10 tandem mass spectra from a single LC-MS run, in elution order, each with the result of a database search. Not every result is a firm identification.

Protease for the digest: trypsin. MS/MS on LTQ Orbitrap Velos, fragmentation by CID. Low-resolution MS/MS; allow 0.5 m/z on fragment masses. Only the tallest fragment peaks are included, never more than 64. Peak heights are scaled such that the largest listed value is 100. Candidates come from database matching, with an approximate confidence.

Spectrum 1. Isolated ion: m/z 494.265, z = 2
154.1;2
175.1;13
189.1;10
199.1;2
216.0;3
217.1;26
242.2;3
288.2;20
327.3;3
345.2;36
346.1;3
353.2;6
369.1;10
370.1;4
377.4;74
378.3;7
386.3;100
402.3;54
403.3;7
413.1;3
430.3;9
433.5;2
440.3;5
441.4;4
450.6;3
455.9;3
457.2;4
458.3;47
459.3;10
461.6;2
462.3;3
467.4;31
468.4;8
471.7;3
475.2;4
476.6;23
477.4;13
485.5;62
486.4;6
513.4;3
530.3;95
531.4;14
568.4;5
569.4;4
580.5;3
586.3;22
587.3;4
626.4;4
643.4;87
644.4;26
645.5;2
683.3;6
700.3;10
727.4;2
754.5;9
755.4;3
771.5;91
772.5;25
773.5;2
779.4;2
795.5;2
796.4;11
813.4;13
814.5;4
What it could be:
1. SQ[Deamidated]QLQNLR - 95%
Peak assignments: y(1) = 175.1; a(2) = 189.1; b(2)-H2O = 199.1; b(2) = 217.1; y(2) = 288.2; b(3)-H2O = 327.3; b(3) = 345.2; y(6)++ = 386.3; y(3) = 402.3; y(3) isotope = 403.3; a(4) = 430.3; b(4)-H2O = 440.3; b(4) = 458.3; b(4) isotope = 459.3; precursor-H2O++ = 485.5; y(4)-NH3 = 513.4; y(4) = 530.3; y(4) isotope = 531.4; b(5)-H2O = 568.4; b(5) = 586.3; b(5) isotope = 587.3; y(5)-NH3 = 626.4; y(5) = 643.4; y(5) isotope = 644.4; b(6)-NH3 = 683.3; b(6) = 700.3; y(6)-NH3 = 754.5; y(6)-NH3 isotope = 755.4; y(6) = 771.5; y(6) isotope = 772.5; b(7)-H2O = 795.5; b(7)-NH3 = 796.4; b(7) = 813.4; b(7) isotope = 814.5

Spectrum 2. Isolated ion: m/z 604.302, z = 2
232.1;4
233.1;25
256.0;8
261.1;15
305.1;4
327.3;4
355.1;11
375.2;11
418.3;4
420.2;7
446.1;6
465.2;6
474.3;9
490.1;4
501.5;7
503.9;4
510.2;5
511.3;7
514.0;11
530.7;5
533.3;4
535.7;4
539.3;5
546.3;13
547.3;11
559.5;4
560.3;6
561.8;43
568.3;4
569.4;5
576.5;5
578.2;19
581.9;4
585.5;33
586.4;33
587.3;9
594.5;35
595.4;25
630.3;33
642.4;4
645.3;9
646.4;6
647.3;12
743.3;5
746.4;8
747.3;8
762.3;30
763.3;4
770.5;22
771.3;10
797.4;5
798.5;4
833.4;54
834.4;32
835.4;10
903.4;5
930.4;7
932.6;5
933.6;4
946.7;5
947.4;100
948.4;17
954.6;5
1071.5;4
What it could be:
1. DASVSTVEIER isolated at M+2 - 90%
Peak assignments: b(3)-H2O = 256.0; b(4)-H2O = 355.1; y(9)++ = 510.2; y(4) = 546.3; precursor-H2O++ = 594.5; b(7)-H2O = 642.4; y(5) = 645.3; y(6) = 746.4; y(7) = 833.4; y(7) isotope = 834.4; y(8) = 932.6

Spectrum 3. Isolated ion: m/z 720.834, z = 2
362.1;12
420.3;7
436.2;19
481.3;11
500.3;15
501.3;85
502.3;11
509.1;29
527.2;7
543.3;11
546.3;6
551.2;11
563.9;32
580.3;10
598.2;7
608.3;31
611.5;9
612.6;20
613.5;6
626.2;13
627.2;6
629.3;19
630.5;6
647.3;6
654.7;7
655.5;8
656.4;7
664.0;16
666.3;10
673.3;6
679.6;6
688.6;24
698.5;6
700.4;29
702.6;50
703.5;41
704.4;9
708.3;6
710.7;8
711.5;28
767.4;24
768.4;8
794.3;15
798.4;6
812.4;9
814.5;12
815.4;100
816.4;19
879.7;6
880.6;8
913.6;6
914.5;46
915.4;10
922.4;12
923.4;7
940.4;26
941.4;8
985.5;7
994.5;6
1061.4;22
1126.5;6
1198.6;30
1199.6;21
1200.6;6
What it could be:
1. ESYFVDAQPQQ[Deamidated]K - 55%
2. ESYFVDAQPQ[Deamidated]QK - 40%
Too few site-determining ions to place the modification firmly.
Peak assignments, assuming the first: b(3)-H2O = 362.1; y(4) = 501.3; y(4) isotope = 502.3; b(4)-H2O = 509.1; b(4) = 527.2; b(5)-H2O = 608.3; b(5) = 626.2; b(5) isotope = 627.2; y(5) = 629.3; y(5) isotope = 630.5; y(11)-H2O++ = 647.3; y(6) = 700.4; b(7)-H2O = 794.3; y(7)-NH3 = 798.4; b(7) = 812.4; y(7) = 815.4; y(7) isotope = 816.4; y(8) = 914.5; y(8) isotope = 915.4; b(8)-H2O = 922.4; b(8) = 940.4; b(8) isotope = 941.4; y(9) = 1061.4

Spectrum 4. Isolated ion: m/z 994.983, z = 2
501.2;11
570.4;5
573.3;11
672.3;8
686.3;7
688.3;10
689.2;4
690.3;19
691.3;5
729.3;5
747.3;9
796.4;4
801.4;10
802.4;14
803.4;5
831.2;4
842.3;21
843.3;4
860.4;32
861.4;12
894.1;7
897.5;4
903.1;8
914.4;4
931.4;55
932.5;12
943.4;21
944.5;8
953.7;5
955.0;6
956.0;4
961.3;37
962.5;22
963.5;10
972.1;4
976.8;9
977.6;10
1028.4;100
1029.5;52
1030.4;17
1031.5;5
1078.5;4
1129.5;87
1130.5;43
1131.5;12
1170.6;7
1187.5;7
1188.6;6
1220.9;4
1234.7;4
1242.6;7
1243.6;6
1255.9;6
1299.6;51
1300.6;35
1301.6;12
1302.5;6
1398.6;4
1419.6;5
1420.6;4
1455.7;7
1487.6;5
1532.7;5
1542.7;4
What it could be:
1. AIM[Oxidation]DSGVGITPENN[Deamidated]GEIVR - 90%
Peak assignments: y(5) = 573.3; b(7)-H2O = 672.3; y(6) = 688.3; y(6) isotope = 689.2; b(7) = 690.3; b(7) isotope = 691.3; b(8)-H2O = 729.3; b(8) = 747.3; y(7) = 802.4; y(7) isotope = 803.4; b(9)-H2O = 842.3; b(9)-H2O isotope = 843.3; b(9) = 860.4; b(9) isotope = 861.4; y(17)++ = 903.1; y(8)-NH3 = 914.4; y(8) = 931.4; y(8) isotope = 932.5; b(10)-H2O = 943.4; b(10)-H2O isotope = 944.5; b(10) = 961.3; b(10) isotope = 962.5; y(9) = 1028.4; y(9) isotope = 1029.5; y(10) = 1129.5; y(10) isotope = 1130.5; b(12) = 1187.5; b(12) isotope = 1188.6; y(11) = 1242.6; y(11) isotope = 1243.6; y(12) = 1299.6; y(12) isotope = 1300.6; y(14) = 1455.7; y(15) = 1542.7

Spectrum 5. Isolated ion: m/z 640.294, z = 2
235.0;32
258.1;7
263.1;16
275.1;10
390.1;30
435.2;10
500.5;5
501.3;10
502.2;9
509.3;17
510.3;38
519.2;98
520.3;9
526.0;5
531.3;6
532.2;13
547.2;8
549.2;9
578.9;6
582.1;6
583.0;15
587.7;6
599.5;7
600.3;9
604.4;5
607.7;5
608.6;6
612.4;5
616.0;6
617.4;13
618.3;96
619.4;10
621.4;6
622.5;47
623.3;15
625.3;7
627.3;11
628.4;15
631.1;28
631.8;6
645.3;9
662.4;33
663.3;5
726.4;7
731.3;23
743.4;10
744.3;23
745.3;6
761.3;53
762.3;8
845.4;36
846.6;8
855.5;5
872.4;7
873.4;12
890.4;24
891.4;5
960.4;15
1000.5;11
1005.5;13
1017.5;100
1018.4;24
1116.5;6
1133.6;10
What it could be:
1. N[Deamidated]FGDNLVEDQK - 98%
Peak assignments: a(2) = 235.0; y(2)-NH3 = 258.1; b(2) = 263.1; y(2) = 275.1; y(3) = 390.1; b(4) = 435.2; y(4)-H2O = 501.3; y(9)++ = 509.3; y(4) = 519.2; y(4) isotope = 520.3; b(5)-NH3 = 532.2; b(5) = 549.2; y(10)++ = 583.0; y(5)-H2O = 600.3; y(5) = 618.3; y(5) isotope = 619.4; precursor-H2O++ = 631.1; b(6)-NH3 = 645.3; b(6) = 662.4; b(6) isotope = 663.3; y(6) = 731.3; b(7)-H2O = 743.4; b(7)-NH3 = 744.3; b(7)-NH3 isotope = 745.3; b(7) = 761.3; b(7) isotope = 762.3; y(7) = 845.4; y(7) isotope = 846.6; b(8)-H2O = 872.4; b(8) = 890.4; b(8) isotope = 891.4; y(8) = 960.4; b(9) = 1005.5; y(9) = 1017.5; y(9) isotope = 1018.4; b(10)-NH3 = 1116.5; b(10) = 1133.6

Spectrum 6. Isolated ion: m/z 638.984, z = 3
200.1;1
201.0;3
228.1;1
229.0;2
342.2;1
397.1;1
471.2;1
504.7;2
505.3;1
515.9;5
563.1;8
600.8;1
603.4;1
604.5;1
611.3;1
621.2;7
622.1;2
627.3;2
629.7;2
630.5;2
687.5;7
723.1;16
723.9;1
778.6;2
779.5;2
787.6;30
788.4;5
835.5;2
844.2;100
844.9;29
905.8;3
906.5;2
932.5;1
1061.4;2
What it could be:
1. N[Deamidated]ILEASYDTKFEEINK - 80%
Peak assignments: a(2) = 201.0; y(11)++ = 687.5; y(12)++ = 723.1; y(6) = 779.5; y(13)++ = 787.6; y(14)++ = 844.2

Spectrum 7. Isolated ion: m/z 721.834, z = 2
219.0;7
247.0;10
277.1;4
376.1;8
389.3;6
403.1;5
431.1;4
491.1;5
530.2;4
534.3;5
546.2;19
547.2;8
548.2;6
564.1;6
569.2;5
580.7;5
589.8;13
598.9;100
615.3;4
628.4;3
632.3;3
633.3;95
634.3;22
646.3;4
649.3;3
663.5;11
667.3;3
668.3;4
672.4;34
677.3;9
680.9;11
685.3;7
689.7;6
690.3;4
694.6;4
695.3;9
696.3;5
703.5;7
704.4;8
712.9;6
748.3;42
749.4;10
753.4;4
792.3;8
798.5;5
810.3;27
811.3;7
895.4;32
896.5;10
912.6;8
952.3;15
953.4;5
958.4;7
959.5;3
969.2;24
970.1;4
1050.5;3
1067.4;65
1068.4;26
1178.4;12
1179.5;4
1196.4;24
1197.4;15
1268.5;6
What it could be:
1. VFEN[Deamidated]GFDPM[Oxidation]TLR - 98%
Peak assignments: a(2) = 219.0; b(2) = 247.0; b(3) = 376.1; y(3) = 389.3; b(4) = 491.1; b(5)-H2O = 530.2; y(9)++ = 534.3; b(5) = 548.2; y(10)-H2O++ = 589.8; y(10)++ = 598.9; y(5)-H2O = 615.3; y(5) = 633.3; y(5) isotope = 634.3; y(11)-H2O++ = 663.5; a(6) = 667.3; y(11)++ = 672.4; b(6)-H2O = 677.3; b(6) = 695.3; b(6) isotope = 696.3; precursor-H2O++ = 712.9; y(6) = 748.3; y(6) isotope = 749.4; b(7)-H2O = 792.3; b(7) = 810.3; b(7) isotope = 811.3; y(7) = 895.4; y(7) isotope = 896.5; y(8) = 952.3; y(8) isotope = 953.4; y(9)-NH3 = 1050.5; y(9) = 1067.4; y(9) isotope = 1068.4; y(10)-H2O = 1178.4; y(10) = 1196.4; y(10) isotope = 1197.4; b(11) = 1268.5

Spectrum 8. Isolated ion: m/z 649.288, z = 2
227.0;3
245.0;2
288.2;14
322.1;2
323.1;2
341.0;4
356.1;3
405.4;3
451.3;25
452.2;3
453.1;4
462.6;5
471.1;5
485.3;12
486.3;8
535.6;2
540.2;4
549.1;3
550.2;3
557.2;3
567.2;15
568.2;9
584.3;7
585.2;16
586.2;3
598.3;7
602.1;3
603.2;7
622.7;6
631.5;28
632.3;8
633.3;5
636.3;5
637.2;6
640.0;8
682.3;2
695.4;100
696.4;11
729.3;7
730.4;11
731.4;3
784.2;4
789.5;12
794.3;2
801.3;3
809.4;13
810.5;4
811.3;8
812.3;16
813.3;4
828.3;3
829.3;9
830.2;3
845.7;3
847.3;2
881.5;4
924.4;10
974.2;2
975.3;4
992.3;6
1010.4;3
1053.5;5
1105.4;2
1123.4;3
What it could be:
1. EDEN[Deamidated]NPFYLR - 90%
2. EDENN[Deamidated]PFYLR - 10%
Too few site-determining ions to place the modification firmly.
Peak assignments, assuming the first: b(2)-H2O = 227.0; b(2) = 245.0; y(2) = 288.2; b(3)-H2O = 356.1; y(3) = 451.3; y(3) isotope = 452.2; b(4)-H2O = 471.1; b(5)-H2O = 585.2; y(4) = 598.3; b(5) = 603.2; b(6)-H2O = 682.3; y(5) = 695.4; y(5) isotope = 696.4; y(6) = 809.4; y(6) isotope = 810.5; b(7)-H2O = 829.3; b(7) = 847.3; y(7) = 924.4; b(8)-H2O = 992.3; b(8) = 1010.4; y(8) = 1053.5; b(9)-H2O = 1105.4; b(9) = 1123.4

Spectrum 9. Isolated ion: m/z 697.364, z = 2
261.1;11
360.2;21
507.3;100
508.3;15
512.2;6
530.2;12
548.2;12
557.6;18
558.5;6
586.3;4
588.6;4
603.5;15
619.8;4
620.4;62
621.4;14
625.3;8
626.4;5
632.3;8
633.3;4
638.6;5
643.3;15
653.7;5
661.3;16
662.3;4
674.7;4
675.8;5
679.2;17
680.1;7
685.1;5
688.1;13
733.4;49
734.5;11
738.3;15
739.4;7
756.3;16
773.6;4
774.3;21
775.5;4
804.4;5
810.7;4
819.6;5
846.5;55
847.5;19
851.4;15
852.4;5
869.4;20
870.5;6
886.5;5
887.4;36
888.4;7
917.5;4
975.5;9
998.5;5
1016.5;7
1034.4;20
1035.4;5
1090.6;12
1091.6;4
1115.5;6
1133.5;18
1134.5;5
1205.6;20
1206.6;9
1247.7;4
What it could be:
1. STDN[Deamidated]ELLLFVNK - 99%
Peak assignments: y(2) = 261.1; y(3) = 360.2; y(4) = 507.3; y(4) isotope = 508.3; b(5)-H2O = 530.2; b(5) = 548.2; y(10)++ = 603.5; y(5) = 620.4; y(5) isotope = 621.4; b(6)-H2O = 643.3; y(11)++ = 653.7; b(6) = 661.3; b(6) isotope = 662.3; precursor-H2O++ = 688.1; y(6) = 733.4; y(6) isotope = 734.5; b(7)-H2O = 756.3; b(7) = 774.3; b(7) isotope = 775.5; y(7) = 846.5; y(7) isotope = 847.5; b(8)-H2O = 869.4; b(8) = 887.4; b(8) isotope = 888.4; y(8) = 975.5; b(9)-H2O = 1016.5; b(9) = 1034.4; b(9) isotope = 1035.4; y(9) = 1090.6; y(9) isotope = 1091.6; b(10)-H2O = 1115.5; b(10) = 1133.5; b(10) isotope = 1134.5; y(10) = 1205.6; y(10) isotope = 1206.6; b(11) = 1247.7

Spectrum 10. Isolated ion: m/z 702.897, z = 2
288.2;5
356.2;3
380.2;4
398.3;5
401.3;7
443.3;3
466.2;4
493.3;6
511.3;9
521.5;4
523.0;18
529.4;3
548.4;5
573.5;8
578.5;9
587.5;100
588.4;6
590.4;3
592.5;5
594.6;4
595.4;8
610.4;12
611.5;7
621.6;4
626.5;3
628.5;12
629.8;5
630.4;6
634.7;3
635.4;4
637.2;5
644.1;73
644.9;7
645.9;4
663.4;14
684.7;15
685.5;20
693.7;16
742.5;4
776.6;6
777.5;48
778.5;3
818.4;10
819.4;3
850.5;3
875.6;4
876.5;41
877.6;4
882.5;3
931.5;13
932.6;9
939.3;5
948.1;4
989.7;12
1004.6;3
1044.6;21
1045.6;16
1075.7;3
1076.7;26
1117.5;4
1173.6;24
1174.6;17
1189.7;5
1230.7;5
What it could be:
1. NTLSLVNN[Deamidated]FIIR - 98%
Peak assignments: y(2) = 288.2; b(4)-H2O = 398.3; y(3) = 401.3; b(5)-H2O = 511.3; b(5) = 529.4; y(4) = 548.4; y(10)++ = 595.4; b(6)-H2O = 610.4; b(6) = 628.5; y(5) = 663.4; precursor-H2O++ = 693.7; b(7) = 742.5; y(6) = 777.5; y(6) isotope = 778.5; y(7) = 876.5; y(7) isotope = 877.6; y(8) = 989.7; b(9) = 1004.6; y(9) = 1076.7; b(10) = 1117.5; y(10) = 1189.7; b(11) = 1230.7